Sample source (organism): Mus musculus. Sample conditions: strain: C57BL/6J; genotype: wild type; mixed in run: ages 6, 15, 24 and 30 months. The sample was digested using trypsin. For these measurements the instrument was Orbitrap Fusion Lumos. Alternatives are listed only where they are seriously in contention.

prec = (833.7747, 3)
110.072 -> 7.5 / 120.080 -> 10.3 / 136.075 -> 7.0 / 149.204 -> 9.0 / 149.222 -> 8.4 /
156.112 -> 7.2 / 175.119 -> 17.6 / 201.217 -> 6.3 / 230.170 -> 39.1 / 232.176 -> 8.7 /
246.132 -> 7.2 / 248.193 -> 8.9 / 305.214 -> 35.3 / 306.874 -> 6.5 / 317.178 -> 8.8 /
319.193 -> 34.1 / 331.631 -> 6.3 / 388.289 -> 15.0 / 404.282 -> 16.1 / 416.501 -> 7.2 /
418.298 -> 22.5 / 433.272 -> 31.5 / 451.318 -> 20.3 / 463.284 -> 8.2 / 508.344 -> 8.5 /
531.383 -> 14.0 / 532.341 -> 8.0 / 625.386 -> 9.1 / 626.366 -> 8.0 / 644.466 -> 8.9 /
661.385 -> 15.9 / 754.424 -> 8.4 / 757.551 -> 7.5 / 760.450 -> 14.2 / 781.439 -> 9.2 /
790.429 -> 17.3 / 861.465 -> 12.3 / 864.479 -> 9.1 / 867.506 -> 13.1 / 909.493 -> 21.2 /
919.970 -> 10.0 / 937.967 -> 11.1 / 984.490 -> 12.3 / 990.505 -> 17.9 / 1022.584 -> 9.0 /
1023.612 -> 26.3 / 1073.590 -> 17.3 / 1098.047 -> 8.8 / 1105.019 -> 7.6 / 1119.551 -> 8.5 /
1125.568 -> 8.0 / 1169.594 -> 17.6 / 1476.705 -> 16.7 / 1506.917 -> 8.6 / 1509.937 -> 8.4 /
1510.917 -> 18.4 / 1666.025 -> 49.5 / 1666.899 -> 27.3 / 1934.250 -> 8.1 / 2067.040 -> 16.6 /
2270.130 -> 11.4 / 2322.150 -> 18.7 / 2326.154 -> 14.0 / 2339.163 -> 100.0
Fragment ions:
tag ion: 305.214
b1: 433.272
y1: 451.318
b2: 532.341
y3: 625.386
y8++: 626.366
b3: 661.385
y4: 754.424
b4: 790.429
b5: 861.465
y5: 867.506
y13++: 919.970
b13++: 937.967
y14++: 984.490
b6: 990.505
y6: 1023.612
b7: 1119.551
b10: 1476.705
y15: 2067.040
Top hit: [+304.2071]-QVEEAEEEIDRLESSK[+304.2071]
Probability: 99%
Modifications: a TMTpro tag on the N-terminus and a TMTpro tag on K16; Elemental formula: C93[13C]14H177N23[15N]4O40; Calculated monoisotopic mass: 2498.2997 Da; Error: +1.0 ppm; Matched intensity: 30%; Protein: Cingulin-like protein 1 (Cgnl1, Q6AW69); Order taken from the database: I9-D10